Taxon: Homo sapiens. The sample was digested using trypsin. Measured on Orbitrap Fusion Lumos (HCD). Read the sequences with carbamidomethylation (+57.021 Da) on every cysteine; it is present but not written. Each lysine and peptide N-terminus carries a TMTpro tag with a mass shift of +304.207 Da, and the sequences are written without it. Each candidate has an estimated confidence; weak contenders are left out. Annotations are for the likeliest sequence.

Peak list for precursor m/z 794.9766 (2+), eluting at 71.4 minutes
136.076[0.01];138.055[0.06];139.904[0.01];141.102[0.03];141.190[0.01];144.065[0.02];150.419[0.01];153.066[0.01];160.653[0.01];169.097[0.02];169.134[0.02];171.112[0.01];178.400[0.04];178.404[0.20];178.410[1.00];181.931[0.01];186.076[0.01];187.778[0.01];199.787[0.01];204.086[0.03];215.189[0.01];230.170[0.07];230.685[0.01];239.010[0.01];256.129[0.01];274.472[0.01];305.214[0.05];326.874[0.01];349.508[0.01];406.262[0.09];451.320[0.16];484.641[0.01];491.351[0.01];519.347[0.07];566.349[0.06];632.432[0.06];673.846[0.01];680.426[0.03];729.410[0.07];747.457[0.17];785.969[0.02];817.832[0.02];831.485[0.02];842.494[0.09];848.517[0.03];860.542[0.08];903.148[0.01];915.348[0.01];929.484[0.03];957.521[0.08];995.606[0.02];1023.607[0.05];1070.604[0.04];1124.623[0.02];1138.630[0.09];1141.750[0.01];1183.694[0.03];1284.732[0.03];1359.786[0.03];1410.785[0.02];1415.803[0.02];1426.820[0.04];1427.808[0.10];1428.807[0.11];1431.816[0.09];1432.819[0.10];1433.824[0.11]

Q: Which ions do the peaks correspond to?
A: y1 451.32 | y2 566.35 | y3 729.41 | y4 842.49 | y5 957.52 | y6 1070.60 | y7 1183.69 | b1 406.26 | b2 519.35 | b3 632.43 | b4 747.46 | b5 860.54 | b6 1023.61 | b7 1138.63 | a2 491.35 | a6 995.61 | precursor-H2O 2+ 785.97 | Imm-Y 136.08 | intact tag 305.21

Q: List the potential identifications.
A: TLLDLYDK
Probability: 99%

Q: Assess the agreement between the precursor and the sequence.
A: The theoretical m/z is 794.9757, which gives an error of +1.1 ppm.

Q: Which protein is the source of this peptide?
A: Peripheral plasma membrane protein CASK (CASK, O14936), residues 382 to 389.

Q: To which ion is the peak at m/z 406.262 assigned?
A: You are looking at b1 at m/z 406.262, which corresponds to the first residue (T), charge 1+.

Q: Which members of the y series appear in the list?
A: y1, y2, y3, y4, y5, y6 and y7.